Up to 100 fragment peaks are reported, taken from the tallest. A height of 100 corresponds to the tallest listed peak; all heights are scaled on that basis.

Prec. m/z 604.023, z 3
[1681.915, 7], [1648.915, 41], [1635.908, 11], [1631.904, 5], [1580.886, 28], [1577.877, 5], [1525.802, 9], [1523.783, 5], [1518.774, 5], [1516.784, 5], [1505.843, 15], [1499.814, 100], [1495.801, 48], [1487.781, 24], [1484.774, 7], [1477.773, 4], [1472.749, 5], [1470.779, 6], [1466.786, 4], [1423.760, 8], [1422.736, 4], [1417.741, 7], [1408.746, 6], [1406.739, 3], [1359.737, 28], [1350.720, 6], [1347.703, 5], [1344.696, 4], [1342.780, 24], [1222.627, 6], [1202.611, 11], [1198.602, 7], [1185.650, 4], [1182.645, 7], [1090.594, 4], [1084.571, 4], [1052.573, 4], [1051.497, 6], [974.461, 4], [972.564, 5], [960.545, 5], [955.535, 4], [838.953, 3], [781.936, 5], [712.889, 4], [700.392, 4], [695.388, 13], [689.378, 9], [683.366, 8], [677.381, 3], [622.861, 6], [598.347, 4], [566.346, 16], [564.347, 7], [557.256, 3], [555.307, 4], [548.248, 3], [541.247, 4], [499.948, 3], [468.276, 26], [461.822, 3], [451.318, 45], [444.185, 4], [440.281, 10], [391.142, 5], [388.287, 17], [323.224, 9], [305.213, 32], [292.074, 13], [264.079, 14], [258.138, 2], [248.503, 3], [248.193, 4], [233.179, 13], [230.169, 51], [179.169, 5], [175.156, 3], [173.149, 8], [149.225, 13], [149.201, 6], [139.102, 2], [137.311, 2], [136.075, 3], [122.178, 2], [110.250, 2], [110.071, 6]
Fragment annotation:
| m/z | ion |
|---|---|
| 451.318 | y1 +K(+304.21) |
| 566.346 | y2 +D |
| 695.388 | y3 +E |
| 564.347 | y4^2 +K(+304.21) |
| 1342.780 | y6 +SQ |
| 468.276 | b1 +(+304.21)-Y |
| 555.307 | b2 +S |
| 683.366 | b3 +Q |
| 622.861 | b5^2 +K(+304.21)E |
| 1359.737 | b6 +D |
| 677.381 | y3-18 |
| 440.281 | a1 |
| 598.347 | p-17^3 |
| 136.075 | Y immonium |
| 305.213 | whole tag |
Call: (+304.21)-YSQK(+304.21)EDK(+304.21)
Estimated probability: 99%
Cleavages seen: 6 of 6; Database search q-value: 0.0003

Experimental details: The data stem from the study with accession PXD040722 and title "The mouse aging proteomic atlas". The analysed material came from Mus musculus. Experimental condition: strain: C57BL/6J; genotype: wild type; mixed in run: ages 6, 15, 24 and 30 months. The protein sample was treated with trypsin for digestion. Data acquired on Orbitrap Fusion Lumos.